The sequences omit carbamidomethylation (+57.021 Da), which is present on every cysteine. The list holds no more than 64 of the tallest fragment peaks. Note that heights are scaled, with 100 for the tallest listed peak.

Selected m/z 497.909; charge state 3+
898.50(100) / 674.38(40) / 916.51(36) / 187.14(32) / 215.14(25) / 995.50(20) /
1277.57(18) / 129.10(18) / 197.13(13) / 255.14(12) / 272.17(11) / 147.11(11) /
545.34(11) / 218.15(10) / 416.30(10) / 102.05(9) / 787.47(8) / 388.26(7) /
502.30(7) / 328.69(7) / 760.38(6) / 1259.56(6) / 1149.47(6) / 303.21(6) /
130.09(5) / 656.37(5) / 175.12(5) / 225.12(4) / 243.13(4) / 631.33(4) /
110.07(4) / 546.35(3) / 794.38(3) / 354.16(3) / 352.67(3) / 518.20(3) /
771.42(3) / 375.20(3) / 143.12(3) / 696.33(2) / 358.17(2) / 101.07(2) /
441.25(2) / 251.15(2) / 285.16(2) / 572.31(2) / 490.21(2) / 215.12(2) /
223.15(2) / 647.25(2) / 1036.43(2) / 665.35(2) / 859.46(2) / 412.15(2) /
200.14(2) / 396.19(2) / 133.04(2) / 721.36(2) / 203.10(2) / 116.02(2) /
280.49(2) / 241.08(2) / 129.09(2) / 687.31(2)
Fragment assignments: 147.11 [y1 +K], 218.15 [y2 +A], 388.26 [y4 +GL], 502.30 [y5 +N], 631.33 [y6 +E], 760.38 [y7 +E], 1149.47 [y10 +NDC], 1277.57 [y11 +K], 215.14 [b2 +TL], 572.31 [b5 +KND], 129.10 [y1-H2O], 130.09 [y1-NH3], 200.14 [y2-H2O], 1259.56 [y11-H2O], 687.31 [y12-NH3²⁺], 197.13 [b2-H2O], 187.14 [a2], 285.16 [internal NGL], 358.17 [internal KND], 518.20 [internal KNDC], 102.05 [Imm-E], 133.04 [Imm-C(cam)]
Call: TLKNDCEENGLAK (99%)
Mods: only the fixed ones
Explained intensity: 36%
Bond coverage: 9 of 12
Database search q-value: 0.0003

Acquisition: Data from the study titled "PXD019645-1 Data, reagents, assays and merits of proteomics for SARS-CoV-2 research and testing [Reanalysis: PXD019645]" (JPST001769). Protease used: trypsin. The measurements were made on Orbitrap Fusion Lumos.